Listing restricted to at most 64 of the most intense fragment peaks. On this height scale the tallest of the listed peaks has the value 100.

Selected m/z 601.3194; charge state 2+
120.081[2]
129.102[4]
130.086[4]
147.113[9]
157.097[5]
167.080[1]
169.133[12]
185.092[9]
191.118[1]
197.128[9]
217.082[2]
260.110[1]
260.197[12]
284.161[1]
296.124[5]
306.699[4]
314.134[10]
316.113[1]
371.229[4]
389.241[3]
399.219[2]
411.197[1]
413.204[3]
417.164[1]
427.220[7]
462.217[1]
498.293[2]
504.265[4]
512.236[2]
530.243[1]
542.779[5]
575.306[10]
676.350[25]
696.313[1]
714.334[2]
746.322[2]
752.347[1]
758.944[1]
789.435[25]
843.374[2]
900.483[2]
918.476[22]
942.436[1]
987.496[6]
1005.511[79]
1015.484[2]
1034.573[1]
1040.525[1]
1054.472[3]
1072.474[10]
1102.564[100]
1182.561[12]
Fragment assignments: 147.113 -> y1, 260.197 -> y2, 389.241 -> y3, 504.265 -> y4, 575.306 -> y5, 676.350 -> y6, 789.435 -> y7, 918.476 -> y8, 1005.511 -> y9, 1102.564 -> y10, 197.128 -> b2, 284.161 -> b3, 413.204 -> b4, 942.436 -> b9, 129.102 -> y1-18, 130.086 -> y1-17, 371.229 -> y3-18, 987.496 -> y9-18, 542.779 -> y10-18^2+, 169.133 -> a2, 157.097 -> int(PS-28), 167.080 -> int(PS-18), 185.092 -> int(PS), 217.082 -> int(SE), 296.124 -> int(PSE-18), 314.134 -> int(PSE), 316.113 -> int(ADE), 417.164 -> int(TADE), 427.220 -> int(PSEL)
Proposed sequence: VPSELTADELK
Conf.: 0.99
Molecular formula: C52H88N12O20 | Mass error: +0.4 ppm

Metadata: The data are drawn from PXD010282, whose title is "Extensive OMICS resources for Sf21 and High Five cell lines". The study covers Spodoptera frugiperda and Trichoplusia ni. Experimental condition: strain: High Five; material: cells; extract: tryptic peptides, high pH reversed-phase prefractionated; method: MaxQuant Andromeda peak list, HCD FTMS. The protease used was trypsin. Fragments with a clear isotope pattern were recalculated as singly charged ions.